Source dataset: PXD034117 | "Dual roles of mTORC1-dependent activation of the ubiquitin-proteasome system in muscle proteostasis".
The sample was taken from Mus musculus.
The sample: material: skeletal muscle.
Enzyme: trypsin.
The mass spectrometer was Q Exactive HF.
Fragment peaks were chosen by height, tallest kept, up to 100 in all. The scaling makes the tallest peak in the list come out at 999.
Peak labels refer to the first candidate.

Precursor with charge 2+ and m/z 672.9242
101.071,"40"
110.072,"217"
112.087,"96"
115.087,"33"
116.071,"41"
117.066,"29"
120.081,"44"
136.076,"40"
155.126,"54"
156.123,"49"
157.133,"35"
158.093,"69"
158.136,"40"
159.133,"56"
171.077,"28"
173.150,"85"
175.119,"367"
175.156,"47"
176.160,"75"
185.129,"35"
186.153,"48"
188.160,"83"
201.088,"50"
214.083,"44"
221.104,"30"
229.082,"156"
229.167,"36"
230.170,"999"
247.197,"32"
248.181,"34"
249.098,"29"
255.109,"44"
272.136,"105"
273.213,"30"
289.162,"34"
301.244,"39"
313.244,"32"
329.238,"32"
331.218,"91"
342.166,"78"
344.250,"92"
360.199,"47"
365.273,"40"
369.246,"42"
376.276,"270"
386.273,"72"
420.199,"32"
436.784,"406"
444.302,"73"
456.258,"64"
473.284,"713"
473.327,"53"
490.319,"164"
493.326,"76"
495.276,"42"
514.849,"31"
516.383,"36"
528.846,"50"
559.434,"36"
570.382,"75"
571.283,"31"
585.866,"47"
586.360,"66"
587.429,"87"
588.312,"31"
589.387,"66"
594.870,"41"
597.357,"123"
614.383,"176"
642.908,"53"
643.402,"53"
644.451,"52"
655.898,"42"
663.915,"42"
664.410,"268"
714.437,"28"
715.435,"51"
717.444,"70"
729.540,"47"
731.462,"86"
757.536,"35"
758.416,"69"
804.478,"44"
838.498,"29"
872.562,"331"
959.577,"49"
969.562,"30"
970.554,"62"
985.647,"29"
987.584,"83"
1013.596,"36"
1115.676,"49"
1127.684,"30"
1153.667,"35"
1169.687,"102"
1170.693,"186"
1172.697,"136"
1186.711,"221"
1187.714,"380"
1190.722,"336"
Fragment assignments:
y1 175.119
y2 289.162
y3 360.199
y4 473.284
y5 588.312
y7 758.416
b1 587.429
b2 644.451
b3 757.536
b4 872.562
b4^2+ 436.784
b5 985.647
b5^2+ 493.326
b6^2+ 528.846
b7^2+ 585.866
y1-NH3 158.093
y2-NH3 272.136
y4-NH3 456.258
y5-NH3 571.283
a1 559.434
a3 729.540
prec-H2O^2+ 663.915
prec-NH3^2+ 664.410
imm R-NH3 112.087
cleaved tag 230.170
Proposed peptide: [TMT6plex]-K[TMT6plex]GIDLANR (confident, 99%)
Modified residues: a TMT 6/10/11-plex tag on the N-terminus and a TMT 6/10/11-plex tag on K1 | Calculated mass: 1343.8291 Da | Bond coverage: 7 of 7 | Measured neutral mass: 1343.834 Da | Stretches of unproven order: none